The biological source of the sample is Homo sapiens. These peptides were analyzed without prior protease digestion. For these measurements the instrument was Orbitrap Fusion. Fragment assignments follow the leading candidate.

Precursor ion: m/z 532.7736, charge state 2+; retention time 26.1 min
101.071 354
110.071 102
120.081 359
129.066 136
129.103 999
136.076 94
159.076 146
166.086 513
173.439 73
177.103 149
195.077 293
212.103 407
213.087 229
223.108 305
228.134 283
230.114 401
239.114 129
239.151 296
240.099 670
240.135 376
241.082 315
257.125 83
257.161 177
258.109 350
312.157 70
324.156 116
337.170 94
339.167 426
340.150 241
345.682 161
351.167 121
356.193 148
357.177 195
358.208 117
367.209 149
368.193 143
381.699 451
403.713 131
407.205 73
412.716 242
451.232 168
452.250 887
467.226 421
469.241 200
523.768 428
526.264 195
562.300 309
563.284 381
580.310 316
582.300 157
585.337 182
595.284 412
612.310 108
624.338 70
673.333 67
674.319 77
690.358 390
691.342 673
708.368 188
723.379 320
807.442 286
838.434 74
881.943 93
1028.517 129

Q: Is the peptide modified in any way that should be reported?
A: Modifications to report: none.

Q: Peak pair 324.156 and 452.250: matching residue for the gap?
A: Subtraction gives 128.094, which matches the residue mass of lysine (K) (128.095).

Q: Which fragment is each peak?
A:
| m/z | ion |
|---|---|
| 166.086 | y1 +F |
| 223.108 | y2 +G |
| 324.156 | y3 +T |
| 452.250 | y4 +K |
| 580.310 | y5 +Q |
| 708.368 | y6 +Q |
| 807.442 | y7 +V |
| 258.109 | b2 +QE |
| 357.177 | b3 +V |
| 562.300 | y5-H2O |
| 563.284 | y5-NH3 |
| 690.358 | y6-H2O |
| 691.342 | y6-NH3 |
| 345.682 | y6-H2O^2 |
| 240.099 | b2-H2O |
| 241.082 | b2-NH3 |
| 339.167 | b3-H2O |
| 340.150 | b3-NH3 |
| 467.226 | b4-H2O |
| 595.284 | b5-H2O |
| 723.379 | b6-H2O |
| 412.716 | b7-H2O^2 |
| 101.071 | a1 |
| 230.114 | a2 |
| 523.768 | precursor-H2O^2 |
| 159.076 | internal TG |
| 228.134 | internal VQ |
| 257.125 | internal QQ |
| 257.161 | internal QK |
| 356.193 | internal VQQ |
| 358.208 | internal QKT |
| 120.081 | immonium F |

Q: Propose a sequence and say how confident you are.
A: QEVQQKTGF (99%)

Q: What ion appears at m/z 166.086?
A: Peak at m/z 166.086, assigned y1: the last residue (F), charge 1+.

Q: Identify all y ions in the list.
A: y1, y2, y3, y4, y5, y6 and y7.